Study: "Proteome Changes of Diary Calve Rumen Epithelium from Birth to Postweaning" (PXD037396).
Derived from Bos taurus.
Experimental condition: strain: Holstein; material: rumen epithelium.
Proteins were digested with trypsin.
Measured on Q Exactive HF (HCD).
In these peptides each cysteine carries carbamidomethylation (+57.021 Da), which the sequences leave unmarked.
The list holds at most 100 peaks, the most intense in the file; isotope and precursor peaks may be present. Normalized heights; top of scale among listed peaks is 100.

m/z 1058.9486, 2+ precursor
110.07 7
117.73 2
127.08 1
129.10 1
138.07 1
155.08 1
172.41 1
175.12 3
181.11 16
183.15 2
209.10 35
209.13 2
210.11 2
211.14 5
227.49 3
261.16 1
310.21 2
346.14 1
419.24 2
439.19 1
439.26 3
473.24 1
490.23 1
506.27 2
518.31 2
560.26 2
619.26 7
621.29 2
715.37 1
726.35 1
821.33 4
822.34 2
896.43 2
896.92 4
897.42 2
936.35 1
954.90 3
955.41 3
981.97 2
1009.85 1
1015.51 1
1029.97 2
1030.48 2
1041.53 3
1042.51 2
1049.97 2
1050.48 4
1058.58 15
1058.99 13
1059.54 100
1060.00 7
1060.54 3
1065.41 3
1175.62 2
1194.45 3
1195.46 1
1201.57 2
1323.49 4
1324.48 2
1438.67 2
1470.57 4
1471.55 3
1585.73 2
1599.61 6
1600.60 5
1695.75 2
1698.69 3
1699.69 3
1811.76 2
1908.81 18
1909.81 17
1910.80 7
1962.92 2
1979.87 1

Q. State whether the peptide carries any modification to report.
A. No, none to report.

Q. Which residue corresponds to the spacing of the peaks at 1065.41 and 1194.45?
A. The match is glutamate (E): gap 129.04, residue mass 129.04.

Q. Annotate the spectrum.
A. imm H at 110.07; a2 at 181.11; internal PL-CO at 183.15; b2 at 209.10; b2 isotope at 210.11; internal PL at 211.14; b4 at 419.24; internal PLVE at 439.26; y4 at 490.23; b5 at 518.31; y5 at 619.26; internal PLVEFE at 715.37; y7 at 821.33; y7 isotope at 822.34; y8 at 936.35; y16^2 at 954.90; precursor-H2O^2 at 1049.97; precursor-H2O^2 isotope at 1050.48; y9 at 1065.41; y10 at 1194.45; y10 isotope at 1195.46; y11 at 1323.49; y12 at 1470.57; y13 at 1599.61; y13 isotope at 1600.60; y14 at 1698.69; y14 isotope at 1699.69; y15 at 1811.76; y16 at 1908.81; y16 isotope at 1909.81; y16 2nd isotope at 1910.80; y17 at 1979.87

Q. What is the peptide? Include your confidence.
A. {"HAPLVEFEEEDSDEREAD": "very high, 99%"}

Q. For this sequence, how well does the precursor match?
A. Referenced to the computed m/z of 1058.9507, the error is -2.0 ppm.

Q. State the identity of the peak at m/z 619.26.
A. m/z: 619.26 | Ion: y5 | Description: the last 5 residues (EREAD), charge 1+